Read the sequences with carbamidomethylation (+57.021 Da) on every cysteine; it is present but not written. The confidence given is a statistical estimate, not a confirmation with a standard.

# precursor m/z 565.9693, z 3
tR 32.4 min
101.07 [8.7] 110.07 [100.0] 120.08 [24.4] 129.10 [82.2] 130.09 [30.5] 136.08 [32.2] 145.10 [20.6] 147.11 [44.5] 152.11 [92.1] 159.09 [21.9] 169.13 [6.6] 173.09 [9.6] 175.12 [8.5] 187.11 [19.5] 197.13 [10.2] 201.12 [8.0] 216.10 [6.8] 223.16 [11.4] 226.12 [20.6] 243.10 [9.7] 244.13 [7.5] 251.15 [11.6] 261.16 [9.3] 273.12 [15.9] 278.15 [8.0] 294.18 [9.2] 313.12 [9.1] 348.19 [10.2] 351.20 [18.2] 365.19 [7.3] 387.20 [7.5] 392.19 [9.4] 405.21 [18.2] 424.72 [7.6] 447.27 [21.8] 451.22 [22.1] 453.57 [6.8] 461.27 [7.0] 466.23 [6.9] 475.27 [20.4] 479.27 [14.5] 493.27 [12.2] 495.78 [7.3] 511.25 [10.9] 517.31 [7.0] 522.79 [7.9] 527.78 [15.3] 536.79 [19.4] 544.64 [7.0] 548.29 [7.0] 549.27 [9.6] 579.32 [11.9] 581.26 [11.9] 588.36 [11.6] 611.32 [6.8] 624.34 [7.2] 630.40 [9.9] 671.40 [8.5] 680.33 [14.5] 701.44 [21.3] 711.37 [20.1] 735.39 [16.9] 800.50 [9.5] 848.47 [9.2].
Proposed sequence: [Gln->pyro-Glu]-QLLHLM[Oxidation]IHSLYSNK [almost certain]
Modifications: cyclisation to pyroglutamate on the N-terminus and oxidation on M6
Monoisotopic mass: 1694.8814 Da
Precursor error: +2.7 ppm
Bond coverage: 11 of 13
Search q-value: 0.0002
Protein's organism: Escherichia coli
Precursor neutral mass: 1694.886 Da
Residues the ladder does not order: Q1-L3
Fragment ions:
147.11	y1
261.16	y2
348.19	y3
511.25	y4
624.34	y5
711.37	y6
424.72	y7^2
611.32	y10^2
453.57	y11^3
475.27	b4
588.36	b5
735.39	b6
848.47	b7
493.27	b8^2
536.79	b9^2
129.10	y1-H2O
130.09	y1-NH3
244.13	y2-NH3
579.32	y10-CH4SO^2
527.78	b9-H2O^2
197.13	a2
447.27	a4
544.64	prec-CH4SO^3
451.22	int(SLYS)
101.07	imm. Q
110.07	imm. H
136.08	imm. Y

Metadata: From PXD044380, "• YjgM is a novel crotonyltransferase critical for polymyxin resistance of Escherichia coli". The sample analysed here came from Escherichia coli. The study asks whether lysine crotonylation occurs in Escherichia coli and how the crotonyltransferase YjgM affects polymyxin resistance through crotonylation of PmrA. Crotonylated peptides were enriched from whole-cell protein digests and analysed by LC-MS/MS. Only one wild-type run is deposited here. The sample: material: whole-cell protein; genotype: wild type; extract: crotonyl-lysine peptide enrichment. The digest was prepared with trypsin. Peptides were fragmented with HCD and the spectra were recorded on Q Exactive.